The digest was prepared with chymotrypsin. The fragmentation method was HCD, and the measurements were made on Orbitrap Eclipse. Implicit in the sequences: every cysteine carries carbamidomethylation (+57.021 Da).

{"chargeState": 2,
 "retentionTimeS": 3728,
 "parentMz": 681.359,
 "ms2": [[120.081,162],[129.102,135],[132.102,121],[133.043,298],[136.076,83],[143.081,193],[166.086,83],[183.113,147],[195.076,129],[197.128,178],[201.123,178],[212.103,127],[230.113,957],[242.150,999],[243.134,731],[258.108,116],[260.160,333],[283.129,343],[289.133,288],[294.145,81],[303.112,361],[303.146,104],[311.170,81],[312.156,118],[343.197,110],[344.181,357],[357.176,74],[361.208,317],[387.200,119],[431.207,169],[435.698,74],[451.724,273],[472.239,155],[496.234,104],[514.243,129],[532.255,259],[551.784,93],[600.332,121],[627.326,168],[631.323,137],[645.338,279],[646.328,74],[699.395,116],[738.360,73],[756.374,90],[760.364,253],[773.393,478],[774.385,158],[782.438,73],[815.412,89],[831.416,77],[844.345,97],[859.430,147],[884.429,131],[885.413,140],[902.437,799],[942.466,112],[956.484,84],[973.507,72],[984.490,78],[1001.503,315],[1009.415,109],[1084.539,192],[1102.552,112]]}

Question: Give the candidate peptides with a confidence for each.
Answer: AACKTLQEVTQL
Confidence: 99%

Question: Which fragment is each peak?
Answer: y1 132.10; imm. C(cam) 133.04; b2 143.08; internal-VT-H2O 183.11; internal-VT 201.12; internal-TQ-H2O 212.10; internal-TQ 230.11; y2-H2O 242.15; y2-NH3 243.13; internal-QE 258.11; y2 260.16; internal-CK 289.13; b3 303.11; y3-H2O 343.20; y3-NH3 344.18; internal-QEV 357.18; y3 361.21; b7++ 387.20; b4 431.21; b8++ 451.72; internal-TLQE 472.24; b5-H2O 514.24; b5 532.26; b10++ 551.78; b6-H2O 627.33; b6 645.34; b7-NH3 756.37; b7 773.39; b8-H2O 884.43; b8-NH3 885.41; b8 902.44; a9 973.51; b9-NH3 984.49; b9 1001.50; b10-H2O 1084.54; b10 1102.55

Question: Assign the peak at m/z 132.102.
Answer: The ion y1 gives the peak at m/z 132.102; it corresponds to the last residue (L), charge 1+.